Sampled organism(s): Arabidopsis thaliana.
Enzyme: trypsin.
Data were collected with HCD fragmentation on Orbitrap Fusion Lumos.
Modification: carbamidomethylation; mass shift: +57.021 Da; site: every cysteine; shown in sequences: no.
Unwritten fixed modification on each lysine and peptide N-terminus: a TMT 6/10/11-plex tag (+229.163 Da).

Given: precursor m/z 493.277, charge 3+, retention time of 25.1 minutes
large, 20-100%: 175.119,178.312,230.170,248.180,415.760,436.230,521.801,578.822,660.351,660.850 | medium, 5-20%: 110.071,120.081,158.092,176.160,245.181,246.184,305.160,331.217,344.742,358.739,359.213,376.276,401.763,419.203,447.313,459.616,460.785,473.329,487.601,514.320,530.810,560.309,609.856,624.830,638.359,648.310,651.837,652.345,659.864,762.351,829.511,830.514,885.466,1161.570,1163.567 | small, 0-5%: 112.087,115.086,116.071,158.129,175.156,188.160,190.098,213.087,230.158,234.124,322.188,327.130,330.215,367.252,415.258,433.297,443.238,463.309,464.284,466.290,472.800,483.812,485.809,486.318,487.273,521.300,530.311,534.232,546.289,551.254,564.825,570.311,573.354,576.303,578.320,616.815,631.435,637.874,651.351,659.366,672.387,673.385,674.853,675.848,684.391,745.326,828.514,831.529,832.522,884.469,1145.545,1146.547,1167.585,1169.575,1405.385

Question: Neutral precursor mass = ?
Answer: Using (m/z − 1.00728) × 3, the mass is 1476.809 Da.

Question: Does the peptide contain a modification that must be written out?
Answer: No, none to report.

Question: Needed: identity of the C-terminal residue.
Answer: Arginine, written R.

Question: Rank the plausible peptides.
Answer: EKNPDNFR
Posterior probability: 99%

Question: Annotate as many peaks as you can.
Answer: 112.087 -> immonium R-NH3, 120.081 -> immonium F, 158.092 -> y_1-NH3, 175.119 -> y_1, 230.170 -> cleaved tag, 305.160 -> y_2-NH3, 322.188 -> y_2, 327.130 -> internal NPD, 331.217 -> a_1, 358.739 -> b_2++, 359.213 -> b_1, 415.760 -> b_3++, 419.203 -> y_3-NH3, 436.230 -> y_3, 464.284 -> b_4++, 487.273 -> precursor-H2O+++, 487.601 -> precursor-NH3+++, 521.801 -> b_5++, 534.232 -> y_4-NH3, 551.254 -> y_4, 560.309 -> y_7++, 570.311 -> b_6-NH3++, 578.822 -> b_6++, 648.310 -> y_5, 684.391 -> internal KNPD, 745.326 -> y_6-NH3, 762.351 -> y_6, 830.514 -> b_3

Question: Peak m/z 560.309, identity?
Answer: At m/z 560.309 the ion is y_7++, which denotes the last 7 residues (KNPDNFR), charge 2+.

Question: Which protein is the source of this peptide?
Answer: Ferredoxin--NADP reductase, leaf isozyme 1, chloroplastic (LFNR1, Q9FKW6), residues 267 to 274 (other genes whose proteins hold it: 4).

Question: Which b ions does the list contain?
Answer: b1, b2, b3, b4, b5 and b6.

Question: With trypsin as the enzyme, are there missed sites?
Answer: Missed cleavages: 1; C-terminal to K2.